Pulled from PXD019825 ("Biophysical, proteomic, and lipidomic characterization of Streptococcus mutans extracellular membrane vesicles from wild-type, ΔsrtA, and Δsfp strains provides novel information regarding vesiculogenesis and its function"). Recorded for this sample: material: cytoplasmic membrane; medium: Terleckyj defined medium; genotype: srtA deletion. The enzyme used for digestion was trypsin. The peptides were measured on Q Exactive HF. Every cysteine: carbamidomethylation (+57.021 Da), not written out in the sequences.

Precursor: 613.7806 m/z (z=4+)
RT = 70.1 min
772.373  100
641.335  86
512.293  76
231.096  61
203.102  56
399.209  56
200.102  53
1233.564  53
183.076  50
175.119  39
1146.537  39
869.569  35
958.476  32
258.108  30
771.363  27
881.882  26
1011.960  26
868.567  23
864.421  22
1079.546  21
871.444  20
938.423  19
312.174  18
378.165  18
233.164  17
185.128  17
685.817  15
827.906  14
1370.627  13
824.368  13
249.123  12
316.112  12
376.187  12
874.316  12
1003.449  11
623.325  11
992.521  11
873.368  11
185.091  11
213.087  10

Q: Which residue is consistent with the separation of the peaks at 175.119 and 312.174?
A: The separation is 137.055, consistent with histidine (H) at residue mass 137.059.

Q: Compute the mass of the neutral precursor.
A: From (m/z − 1.00728) × 4 we get 2451.093 Da.

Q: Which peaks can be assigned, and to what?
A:
- 175.12: y1 +R
- 312.17: y2 +H
- 399.21: y3 +S
- 512.29: y4 +L
- 641.34: y5 +E
- 772.37: y6 +M
- 871.44: y7 +V
- 958.48: y8 +S
- 1146.54: y10 +GM
- 1233.56: y11 +S
- 1370.63: y12 +H
- 685.82: y12^2
- 824.37: y14^2 +YN
- 881.88: y15^2 +D
- 938.42: y16^2 +L
- 1011.96: y17^2 +F
- 200.10: b2 +AQ
- 623.33: y5-H2O
- 873.37: y15-NH3^2
- 1003.45: y17-NH3^2
- 183.08: b2-NH3
- 203.10: TE-CO internal
- 213.09: TE-H2O internal
- 231.10: TE internal
- 376.19: FLD internal
- 378.17: TEF internal

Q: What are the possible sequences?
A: AQTEFLDYNHSGMSVMELSHR
Estimated probability: 0.99
Alternatives: none in contention

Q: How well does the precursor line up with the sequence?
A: Theoretical m/z 613.7810; mass error -0.6 ppm.

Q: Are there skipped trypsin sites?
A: None were missed.